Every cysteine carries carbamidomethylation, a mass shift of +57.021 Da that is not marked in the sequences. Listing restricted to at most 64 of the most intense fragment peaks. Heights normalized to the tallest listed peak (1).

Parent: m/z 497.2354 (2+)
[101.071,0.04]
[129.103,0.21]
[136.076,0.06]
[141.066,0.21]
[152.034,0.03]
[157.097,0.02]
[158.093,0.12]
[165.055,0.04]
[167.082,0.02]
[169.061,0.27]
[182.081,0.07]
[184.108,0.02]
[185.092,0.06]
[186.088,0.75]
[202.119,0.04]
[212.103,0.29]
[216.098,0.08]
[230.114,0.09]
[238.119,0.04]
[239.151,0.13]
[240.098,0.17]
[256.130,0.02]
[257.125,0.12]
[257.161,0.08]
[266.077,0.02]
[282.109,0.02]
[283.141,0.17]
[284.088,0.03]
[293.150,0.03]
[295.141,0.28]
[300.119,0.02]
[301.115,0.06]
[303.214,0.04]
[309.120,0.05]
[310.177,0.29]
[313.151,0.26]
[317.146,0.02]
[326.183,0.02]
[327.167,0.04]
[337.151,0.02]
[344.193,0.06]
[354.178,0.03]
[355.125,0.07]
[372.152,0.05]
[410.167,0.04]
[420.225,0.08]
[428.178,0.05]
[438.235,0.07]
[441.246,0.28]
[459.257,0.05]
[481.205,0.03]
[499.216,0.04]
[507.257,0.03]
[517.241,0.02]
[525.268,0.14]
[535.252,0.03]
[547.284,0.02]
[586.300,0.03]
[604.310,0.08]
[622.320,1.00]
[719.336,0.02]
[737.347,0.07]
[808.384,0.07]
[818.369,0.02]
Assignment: ANADPSQKY (0.99)
PTMs: none
Backbone bonds with an ion: 7 of 8
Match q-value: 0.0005
Taxon: Caenorhabditis elegans
Observed mass: 992.456 Da
Marked peaks:
101.071	immonium Q
136.076	immonium Y
157.097	internal PS-CO
158.093	a2
167.082	internal PS-H2O
169.061	b2-NH3
182.081	y1
185.092	internal PS
186.088	b2
216.098	internal SQ
240.098	b3-NH3
257.125	b3
257.161	internal QK
282.109	internal DPS-H2O
293.150	y2-NH3
295.141	internal PSQ-H2O
300.119	internal DPS
301.115	internal NAD
310.177	y2
313.151	internal PSQ
326.183	internal SQK-H2O
344.193	internal SQK
355.125	b4-NH3
372.152	b4
420.225	y3-H2O
428.178	internal DPSQ
438.235	y3
441.246	internal PSQK
507.257	y4-H2O
525.268	y4
604.310	y5-H2O
622.320	y5
719.336	y6-H2O
737.347	y6
808.384	y7

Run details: The sample analysed here came from Caenorhabditis elegans. Experimental condition: strain: syp-4::ha(ie29); gfp::cosa-1(meIs8); genotype: HA-tagged SYP-4, GFP-tagged COSA-1; material: meiotic nuclei from germline; time: young adult (48 hours after L1); medium: peptone-enriched nematode growth medium with E. coli OP50; treatment: bait: anti-HA antibody (SYP-4::HA); extract: anti-HA immunoprecipitation, in-gel digestion. The proteins underwent chymotrypsin digestion.